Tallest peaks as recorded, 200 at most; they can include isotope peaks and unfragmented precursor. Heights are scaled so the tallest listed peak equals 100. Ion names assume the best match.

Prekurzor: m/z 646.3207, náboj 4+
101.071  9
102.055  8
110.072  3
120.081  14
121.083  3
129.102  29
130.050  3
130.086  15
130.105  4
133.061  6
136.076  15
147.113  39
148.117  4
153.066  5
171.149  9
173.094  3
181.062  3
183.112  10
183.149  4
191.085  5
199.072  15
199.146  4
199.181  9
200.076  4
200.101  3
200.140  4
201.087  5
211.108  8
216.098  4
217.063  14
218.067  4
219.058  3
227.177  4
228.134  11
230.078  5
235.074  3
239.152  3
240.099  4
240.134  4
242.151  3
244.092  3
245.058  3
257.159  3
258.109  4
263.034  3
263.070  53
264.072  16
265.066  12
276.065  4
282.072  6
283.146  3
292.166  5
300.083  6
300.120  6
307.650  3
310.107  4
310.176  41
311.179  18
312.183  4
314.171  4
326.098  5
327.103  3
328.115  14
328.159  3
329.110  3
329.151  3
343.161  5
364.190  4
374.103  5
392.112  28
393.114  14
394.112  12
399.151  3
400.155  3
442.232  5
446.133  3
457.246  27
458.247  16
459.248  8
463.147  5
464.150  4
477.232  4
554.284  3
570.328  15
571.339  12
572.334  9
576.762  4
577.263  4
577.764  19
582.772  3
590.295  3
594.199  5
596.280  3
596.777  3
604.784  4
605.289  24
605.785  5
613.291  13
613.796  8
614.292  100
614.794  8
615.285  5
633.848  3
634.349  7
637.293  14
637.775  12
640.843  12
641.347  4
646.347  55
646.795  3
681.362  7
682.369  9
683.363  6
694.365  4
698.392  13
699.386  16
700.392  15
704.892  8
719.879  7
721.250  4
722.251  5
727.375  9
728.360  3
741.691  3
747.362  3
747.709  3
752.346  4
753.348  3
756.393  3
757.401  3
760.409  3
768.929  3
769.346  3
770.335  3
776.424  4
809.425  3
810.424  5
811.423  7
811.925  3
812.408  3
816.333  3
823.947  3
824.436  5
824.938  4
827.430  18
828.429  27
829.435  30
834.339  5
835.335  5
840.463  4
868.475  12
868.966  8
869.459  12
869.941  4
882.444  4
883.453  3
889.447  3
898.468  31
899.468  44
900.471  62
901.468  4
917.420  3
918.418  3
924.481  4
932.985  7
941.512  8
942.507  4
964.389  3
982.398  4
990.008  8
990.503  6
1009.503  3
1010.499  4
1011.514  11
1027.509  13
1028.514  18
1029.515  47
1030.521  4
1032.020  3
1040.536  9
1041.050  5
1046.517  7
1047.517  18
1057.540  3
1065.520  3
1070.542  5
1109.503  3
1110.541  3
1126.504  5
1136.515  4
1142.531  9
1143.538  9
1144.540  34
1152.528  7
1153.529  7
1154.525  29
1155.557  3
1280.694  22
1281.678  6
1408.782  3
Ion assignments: y1 (147.113), y4 (477.232), y5 (614.292), y5++ (307.650), y6 (727.375), y6++ (364.190), y7 (840.463), y8 (941.512), y9 (1070.542), y11 (1280.694), y11++ (640.843), y12 (1408.782), y12++ (704.892), y13++ (768.929), y15++ (868.475), y16++ (932.985), y17++ (990.008), y18++ (1040.536), y19+++ (747.362), b2 (228.134), b3 (343.161), y1-H2O (129.102), y1-NH3 (130.086), y5-H2O (596.280), y8-NH3 (924.481), y13-NH3++ (760.409), y14-H2O++ (823.947), y14-NH3++ (824.436), y18-NH3++ (1032.020), b2-NH3 (211.108), b19-NH3++ (1109.503), a2 (200.140), internal AQQ (328.159), immonium Q (101.071), immonium E (102.055), immonium H (110.072), y1-H2O isotope (130.105), y1 isotope (148.117), y11++ isotope (641.347), y14-NH3++ isotope (824.938), y8 isotope (942.507), y17++ isotope (990.503)
Best match: LNDC[Carbamidomethyl]TNEAQQKPLETLIHENSK (confidence 0.99)
Mods: carbamidomethylation on C4
Molecular formula: C107H176N32O40S
Theoretical neutral mass: 2581.2442 Da
Precursor mass error: +3.7 ppm
Share of listed intensity explained: 22%
Order not shown by the fragments: L1-N2, A8-Q9, P12-L13, E19-S21
Another precursor seems to contribute: M[Oxidation]DEAEQLFYK (2+), giving b2 (263.070), y2 (310.176), b3 (392.112), y3 (457.246), b4 (463.147), y4 (570.328), y6 (827.430), y7 (898.468), y8 (1027.509), y9 (1142.531)

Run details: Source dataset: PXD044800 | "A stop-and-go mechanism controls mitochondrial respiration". Species of origin: Saccharomyces cerevisiae. Sample conditions: material: mitochondria. Peptides were produced with trypsin as the protease. The instrument in this experiment was Orbitrap Exploris 480.